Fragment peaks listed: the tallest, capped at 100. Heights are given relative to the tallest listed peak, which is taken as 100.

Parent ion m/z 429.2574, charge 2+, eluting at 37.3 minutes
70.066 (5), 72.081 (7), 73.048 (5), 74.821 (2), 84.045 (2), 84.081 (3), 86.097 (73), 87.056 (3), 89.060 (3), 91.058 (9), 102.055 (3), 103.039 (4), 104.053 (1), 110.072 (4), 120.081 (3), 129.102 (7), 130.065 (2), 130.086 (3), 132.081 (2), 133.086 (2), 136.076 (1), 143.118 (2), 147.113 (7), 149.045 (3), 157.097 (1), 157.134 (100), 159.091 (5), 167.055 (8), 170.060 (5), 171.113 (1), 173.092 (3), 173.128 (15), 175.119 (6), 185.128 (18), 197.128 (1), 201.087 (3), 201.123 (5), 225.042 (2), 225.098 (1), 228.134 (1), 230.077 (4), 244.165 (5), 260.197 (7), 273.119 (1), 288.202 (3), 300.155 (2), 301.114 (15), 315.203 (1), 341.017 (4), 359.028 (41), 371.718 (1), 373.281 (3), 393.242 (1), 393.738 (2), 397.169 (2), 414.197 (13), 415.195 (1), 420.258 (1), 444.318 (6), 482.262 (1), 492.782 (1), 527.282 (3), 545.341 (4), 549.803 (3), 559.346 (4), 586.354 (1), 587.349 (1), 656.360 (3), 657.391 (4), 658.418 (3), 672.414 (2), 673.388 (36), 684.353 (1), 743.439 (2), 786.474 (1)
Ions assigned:
K-NH3 immonium: 84.081
L/I immonium: 86.097
N immonium: 87.056
y1-H2O: 129.102
y1-NH3: 130.086
y1: 147.113
a2: 157.134
b2: 185.128
int. IN: 228.134
int. ND: 230.077
y2: 260.197
int. DAL: 300.155
int. NDA: 301.114
y3: 373.281
y7 2+: 393.738
b4-NH3: 397.169
b4: 414.197
y4: 444.318
y5: 559.346
y6-NH3: 656.360
y6: 673.388
y7: 786.474
Top candidate: AINDALLK, probability 99%
PTMs: none | Formula: C38H68N10O12 | Error: -1.8 ppm | Backbone bonds with an ion: 7 of 7 | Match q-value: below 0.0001 | Species: Paracoccus denitrificans | Neutral mass: 856.500 Da | Order not fixed by the main ion series: none

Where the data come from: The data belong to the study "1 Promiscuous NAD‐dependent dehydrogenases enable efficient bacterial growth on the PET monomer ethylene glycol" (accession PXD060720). The analysed material came from Paracoccus denitrificans SD1. Protein cleavage by trypsin. Instrument used: Orbitrap Exploris 480. Fragmentation used: HCD.